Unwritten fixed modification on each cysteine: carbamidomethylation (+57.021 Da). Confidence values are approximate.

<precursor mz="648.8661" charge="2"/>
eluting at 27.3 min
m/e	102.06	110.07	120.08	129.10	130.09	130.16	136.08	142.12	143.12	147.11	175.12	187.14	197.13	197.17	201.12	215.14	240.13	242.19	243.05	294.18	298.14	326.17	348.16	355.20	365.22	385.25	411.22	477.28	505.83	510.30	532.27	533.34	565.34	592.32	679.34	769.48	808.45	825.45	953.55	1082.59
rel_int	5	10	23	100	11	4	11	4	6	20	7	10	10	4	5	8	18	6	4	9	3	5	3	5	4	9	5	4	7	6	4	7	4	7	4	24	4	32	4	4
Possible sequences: {"ITEKPYSLAFK": "99%"}
Order not fixed by the main ion series: P5-Y6, S7-L8
Matched peaks: 102.06 -> imm. E | 120.08 -> imm. F | 129.10 -> y1-18 | 130.09 -> y1-17 | 136.08 -> imm. Y | 147.11 -> y1 | 187.14 -> a2 | 197.13 -> b2-18 | 215.14 -> b2 | 294.18 -> y2 | 326.17 -> b3-18 | 348.16 -> internal PYS | 355.20 -> internal EKP | 365.22 -> y3 | 477.28 -> y8^2+ | 565.34 -> y5 | 592.32 -> y10^2+ | 679.34 -> internal PYSLAF | 825.45 -> y7 | 953.55 -> y8 | 1082.59 -> y9

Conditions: The digest was prepared with trypsin. What were the spectra measured on? Q Exactive.